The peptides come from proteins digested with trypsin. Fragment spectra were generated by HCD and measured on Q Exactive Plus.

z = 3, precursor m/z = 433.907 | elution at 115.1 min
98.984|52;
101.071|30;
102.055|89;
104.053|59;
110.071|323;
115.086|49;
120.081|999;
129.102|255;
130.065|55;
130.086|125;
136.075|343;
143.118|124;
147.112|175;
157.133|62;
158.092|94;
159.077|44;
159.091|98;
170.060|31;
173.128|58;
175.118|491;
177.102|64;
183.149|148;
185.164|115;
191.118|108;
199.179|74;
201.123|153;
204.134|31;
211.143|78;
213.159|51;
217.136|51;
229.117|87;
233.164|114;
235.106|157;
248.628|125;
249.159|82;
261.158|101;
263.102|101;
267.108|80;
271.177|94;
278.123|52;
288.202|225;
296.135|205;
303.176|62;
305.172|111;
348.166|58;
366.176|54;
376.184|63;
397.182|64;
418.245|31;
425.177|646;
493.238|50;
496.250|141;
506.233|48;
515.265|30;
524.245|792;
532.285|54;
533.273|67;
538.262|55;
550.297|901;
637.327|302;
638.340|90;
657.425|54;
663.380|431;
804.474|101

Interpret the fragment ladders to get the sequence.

Precursor: m/z 433.907; charge: 3+; neutral mass: 1298.699 Da.

y ions: C-terminus first, starting mass water plus a proton (19.018):
y1 175.118: +156.100 = R
y2 288.202: +113.084 = L/I
y4 550.297: +262.095 = a mass that would fit D + F, or M + M
y5 663.380: +113.083 = L/I
From the last y ion to the whole peptide (MH+): 636.33 = an open gap

Series: b; read from: N-terminus; start: a proton (1.007):
b2 159.077: +158.070 = a mass that would fit A + S, or G + T
b3 296.135: +137.058 = H
b4 425.177: +129.042 = E
b5 524.245: +99.068 = V
b6 637.327: +113.082 = L/I

These steps get as far as <gap 158.070>HEVLL<gap 262.095>LR, leaving the gaps open. Read L as L or I.

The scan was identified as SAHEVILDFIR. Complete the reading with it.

- SA: calculated 158.069, observed 158.070
- DF: calculated 262.095, observed 262.095
Its calculated mass is 1298.698 Da, and the precursor gives 1298.699.

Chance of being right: 0.99
Explained peaks: 102.055 = imm(E); 110.071 = imm(H); 120.081 = imm(F); 158.092 = y1-NH3+; 159.077 = b2+; 175.118 = y1+; 185.164 = int VI-CO; 201.123 = int EV-CO; 213.159 = int VI; 229.117 = int EV; 233.164 = int FI-CO; 235.106 = int DF-CO; 261.158 = int FI; 263.102 = int DF; 267.108 = int HE; 271.177 = y2-NH3+; 278.123 = b3-H2O+; 288.202 = y2+; 296.135 = b3+; 348.166 = int HEV-H2O; 366.176 = int HEV; 376.184 = int LDF; 397.182 = a4+; 418.245 = y3-NH3+; 425.177 = b4+; 496.250 = a5+; 506.233 = b5-H2O+; 524.245 = b5+; 532.285 = y4-H2O+; 533.273 = y4-NH3+; 550.297 = y4+; 637.327 = b6+; 663.380 = y5+